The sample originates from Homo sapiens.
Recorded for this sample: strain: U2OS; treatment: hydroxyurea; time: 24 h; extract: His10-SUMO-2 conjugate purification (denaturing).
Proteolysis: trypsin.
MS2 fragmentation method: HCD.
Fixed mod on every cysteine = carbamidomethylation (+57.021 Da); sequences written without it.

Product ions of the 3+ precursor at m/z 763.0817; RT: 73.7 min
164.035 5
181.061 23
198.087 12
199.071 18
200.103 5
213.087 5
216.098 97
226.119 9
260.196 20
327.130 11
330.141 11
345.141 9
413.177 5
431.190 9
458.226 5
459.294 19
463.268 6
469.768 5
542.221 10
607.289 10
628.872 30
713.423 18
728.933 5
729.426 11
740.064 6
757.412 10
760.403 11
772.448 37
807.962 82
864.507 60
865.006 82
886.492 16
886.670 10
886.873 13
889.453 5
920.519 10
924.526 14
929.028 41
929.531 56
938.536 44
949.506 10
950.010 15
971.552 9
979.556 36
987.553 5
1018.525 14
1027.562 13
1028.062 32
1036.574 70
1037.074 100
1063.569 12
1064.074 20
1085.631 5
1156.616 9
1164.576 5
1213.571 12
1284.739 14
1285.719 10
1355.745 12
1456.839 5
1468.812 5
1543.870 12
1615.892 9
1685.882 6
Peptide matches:
1) SQNTELASTASLLREQVAQLK, 99%
Modifications: none | Theoretical neutral mass: 2286.2179 Da | Intensity explained: 69% | Cleavages seen: 10 of 20 | Order not fixed by the main ion series: S1-Q2, T9-L13, R14-V17, A18-Q19, L20-K21
What each peak is: b2-H2O (198.09), b2-NH3 (199.07), int(AQ) (200.10), b2 (216.10), y2 (260.20), int(NTE-H2O) (327.13), b3 (330.14), int(NTE) (345.14), b4-H2O (413.18), b4 (431.19), int(NTEL) (458.23), y4 (459.29), b5-H2O (542.22), y13++ (728.93), prec-NH3+++ (757.41), y14++ (772.45), y15++ (807.96), y16++ (864.51), y16++ isotope (865.01), y17-NH3++ (920.52), y17++ (929.03), y17++ isotope (929.53), y8 (971.55), y18++ (979.56), y19-H2O++ (1027.56), y19-NH3++ (1028.06), y19++ (1036.57), y19++ isotope (1037.07), y13 (1456.84), y14 (1543.87)